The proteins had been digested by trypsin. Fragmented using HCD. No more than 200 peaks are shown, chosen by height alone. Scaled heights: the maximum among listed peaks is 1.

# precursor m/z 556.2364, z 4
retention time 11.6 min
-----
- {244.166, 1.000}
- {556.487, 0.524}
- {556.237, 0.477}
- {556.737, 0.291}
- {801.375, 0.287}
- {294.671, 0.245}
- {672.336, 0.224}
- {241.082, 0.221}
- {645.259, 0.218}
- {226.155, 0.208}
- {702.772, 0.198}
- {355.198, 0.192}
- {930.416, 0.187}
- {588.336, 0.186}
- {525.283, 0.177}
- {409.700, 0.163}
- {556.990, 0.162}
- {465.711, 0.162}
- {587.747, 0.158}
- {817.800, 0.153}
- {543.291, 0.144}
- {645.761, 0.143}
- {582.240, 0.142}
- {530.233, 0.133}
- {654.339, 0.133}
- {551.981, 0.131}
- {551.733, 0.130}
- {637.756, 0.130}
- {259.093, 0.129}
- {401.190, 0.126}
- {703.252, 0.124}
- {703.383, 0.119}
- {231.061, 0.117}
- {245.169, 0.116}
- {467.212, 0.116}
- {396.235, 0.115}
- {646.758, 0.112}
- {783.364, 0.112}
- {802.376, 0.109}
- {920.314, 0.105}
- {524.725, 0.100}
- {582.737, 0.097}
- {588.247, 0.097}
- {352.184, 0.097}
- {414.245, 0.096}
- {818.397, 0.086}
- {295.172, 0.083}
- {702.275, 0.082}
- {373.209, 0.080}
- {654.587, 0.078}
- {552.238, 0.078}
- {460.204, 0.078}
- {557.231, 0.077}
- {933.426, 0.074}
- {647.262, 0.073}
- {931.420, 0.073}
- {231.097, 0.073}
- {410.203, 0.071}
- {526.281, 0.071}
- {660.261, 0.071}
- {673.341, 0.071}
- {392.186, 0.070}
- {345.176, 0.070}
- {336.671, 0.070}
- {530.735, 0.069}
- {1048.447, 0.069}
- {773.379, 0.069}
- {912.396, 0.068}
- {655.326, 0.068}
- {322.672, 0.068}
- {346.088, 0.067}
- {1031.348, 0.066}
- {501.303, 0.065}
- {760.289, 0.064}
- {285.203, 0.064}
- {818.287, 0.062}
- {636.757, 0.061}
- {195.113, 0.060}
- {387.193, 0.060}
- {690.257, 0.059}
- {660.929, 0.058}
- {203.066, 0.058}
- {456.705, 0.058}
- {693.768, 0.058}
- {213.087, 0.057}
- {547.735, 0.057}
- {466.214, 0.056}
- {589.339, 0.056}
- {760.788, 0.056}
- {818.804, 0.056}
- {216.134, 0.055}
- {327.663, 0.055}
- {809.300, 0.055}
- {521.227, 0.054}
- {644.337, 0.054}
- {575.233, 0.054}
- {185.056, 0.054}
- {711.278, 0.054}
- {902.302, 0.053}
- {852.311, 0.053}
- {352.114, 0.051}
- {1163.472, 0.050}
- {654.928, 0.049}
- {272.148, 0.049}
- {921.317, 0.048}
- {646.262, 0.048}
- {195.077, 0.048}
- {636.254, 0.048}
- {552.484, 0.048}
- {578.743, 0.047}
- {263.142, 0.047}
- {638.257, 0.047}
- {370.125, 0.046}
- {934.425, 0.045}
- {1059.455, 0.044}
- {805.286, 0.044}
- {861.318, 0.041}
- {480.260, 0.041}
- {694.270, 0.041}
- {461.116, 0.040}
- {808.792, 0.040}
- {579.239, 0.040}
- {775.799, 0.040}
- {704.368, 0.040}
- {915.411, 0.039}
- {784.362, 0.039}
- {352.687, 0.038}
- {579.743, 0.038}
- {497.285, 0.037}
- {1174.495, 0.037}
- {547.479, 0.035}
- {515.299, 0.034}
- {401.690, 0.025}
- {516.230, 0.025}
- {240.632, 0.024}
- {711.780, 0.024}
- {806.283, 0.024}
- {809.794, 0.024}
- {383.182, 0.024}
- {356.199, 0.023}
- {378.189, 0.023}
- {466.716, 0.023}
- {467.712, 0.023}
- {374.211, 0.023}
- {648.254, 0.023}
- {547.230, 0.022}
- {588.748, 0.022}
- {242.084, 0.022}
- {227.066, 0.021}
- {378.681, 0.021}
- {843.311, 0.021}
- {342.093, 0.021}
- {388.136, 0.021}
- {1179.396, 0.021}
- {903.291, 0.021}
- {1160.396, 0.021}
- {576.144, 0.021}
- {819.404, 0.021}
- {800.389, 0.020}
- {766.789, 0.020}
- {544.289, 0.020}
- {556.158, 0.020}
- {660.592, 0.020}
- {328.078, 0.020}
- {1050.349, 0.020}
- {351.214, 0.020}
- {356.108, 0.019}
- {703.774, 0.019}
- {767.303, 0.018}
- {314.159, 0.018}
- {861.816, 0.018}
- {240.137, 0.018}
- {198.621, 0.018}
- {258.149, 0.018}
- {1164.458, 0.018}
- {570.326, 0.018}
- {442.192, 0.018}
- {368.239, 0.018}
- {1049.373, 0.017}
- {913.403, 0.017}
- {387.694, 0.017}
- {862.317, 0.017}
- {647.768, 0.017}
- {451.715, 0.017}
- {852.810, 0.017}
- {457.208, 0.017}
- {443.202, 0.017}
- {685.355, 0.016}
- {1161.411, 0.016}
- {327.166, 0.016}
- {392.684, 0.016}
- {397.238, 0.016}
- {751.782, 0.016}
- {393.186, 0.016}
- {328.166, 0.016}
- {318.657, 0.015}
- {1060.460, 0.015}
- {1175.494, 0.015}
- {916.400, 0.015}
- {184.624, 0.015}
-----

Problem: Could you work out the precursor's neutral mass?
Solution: Neutral mass: 2220.916 Da; formula: (m/z − 1.00728) × 4.

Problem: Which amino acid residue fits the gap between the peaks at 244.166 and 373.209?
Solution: Between the peaks lies a gap of 129.043, matching glutamate (E), for which the residue mass is 129.043.

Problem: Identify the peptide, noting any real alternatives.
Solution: RKEEEEEEDDDDDSKEPK 99%

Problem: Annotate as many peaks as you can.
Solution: 185.06: int DS-H2O; 198.62: b3-H2O^2; 203.07: int DS; 216.13: int SK; 226.16: y2-H2O; 231.06: int DD; 231.10: int EE-CO; 241.08: int EE-H2O; 242.08: int EE-H2O+i; 244.17: y2; 245.17: y2+i; 259.09: int EE; 263.14: b4-H2O^2; 272.15: b4^2; 285.20: b2; 294.67: y5^2; 295.17: y5^2+i; 327.17: int SKE-H2O; 327.66: b5-H2O^2; 328.17: b5-H2O^2+i; 336.67: b5^2; 345.18: int SKE; 346.09: int DDD; 352.18: y6^2; 352.69: y6^2+i; 355.20: y3-H2O; 356.20: y3-H2O+i; 370.13: int EEE-H2O; 373.21: y3; 374.21: y3+i; 388.14: int EEE; 392.19: b6-H2O^2; 392.68: b6-H2O^2+i; 393.19: b6-H2O^2+2i; 396.24: b3-H2O; 397.24: b3-H2O+i; 401.19: b6^2; 401.69: b6^2+i; 409.70: y7^2; 410.20: y7^2+i; 414.25: b3; 456.71: b7-H2O^2; 457.21: b7-H2O^2+i; 460.20: int DSKE; 461.12: int DDDD; 465.71: b7^2; 466.21: b7^2+i; 466.72: b7^2+2i; 467.21: y8^2; 467.71: y8^2+i; 501.30: y4; 516.23: int KEEE; 521.23: b8-H2O^2; 524.73: y9^2; 525.28: b4-H2O; 530.23: b8^2; 530.74: b8^2+i; 543.29: b4; 551.73: parent-H2O^4; 551.98: parent-NH3^4; 556.24: parent^4; 556.49: parent^4+i; 556.74: parent^4+2i; 556.99: parent^4+3i; 570.33: y5-H2O; 578.74: b9-H2O^2; 579.24: b9-H2O^2+i; 579.74: b9-H2O^2+2i; 582.24: y10^2; 582.74: y10^2+i; 587.75: b9^2; 588.25: b9^2+i; 588.34: y5; 588.75: b9^2+2i; 589.34: y5+i; 636.25: b10-H2O^2; 636.76: b10-H2O^2+i; 637.76: y11-H2O^2; 638.26: y11-H2O^2+i; 644.34: a5; 645.26: b10^2; 645.76: b10^2+i; 646.26: b10^2+2i; 660.26: b16^3; 660.59: b16^3+i; 672.34: b5; 673.34: b5+i; 685.36: y6-H2O; 693.77: b11-H2O^2; 694.27: b11-H2O^2+i; 702.28: y12-H2O^2; 702.77: b11^2; 711.28: y12^2; 711.78: y12^2+i; 751.78: b12-NH3^2; 760.29: b12^2; 760.79: b12^2+i; 766.79: y13-H2O^2; 773.38: a6; 775.80: y13^2; 783.36: b6-H2O; 784.36: b6-H2O+i; 800.39: y7-H2O; 801.38: b6; 802.38: b6+i; 808.79: b13-H2O^2; 809.30: b13-H2O^2+i; 817.80: b13^2; 818.40: y7; 819.40: y7+i; 852.31: b14-H2O^2; 852.81: b14-H2O^2+i; 861.32: b14^2; 861.82: b14^2+i; 862.32: b14^2+2i; 912.40: b7-H2O; 913.40: b7-H2O+i; 915.41: y8-H2O; 916.40: y8-NH3; 930.42: b7; 931.42: b7+i; 933.43: y8; 934.43: y8+i; 1048.45: y9; 1059.46: b8; 1060.46: b8+i; 1163.47: y10; 1174.50: b9; 1175.49: b9+i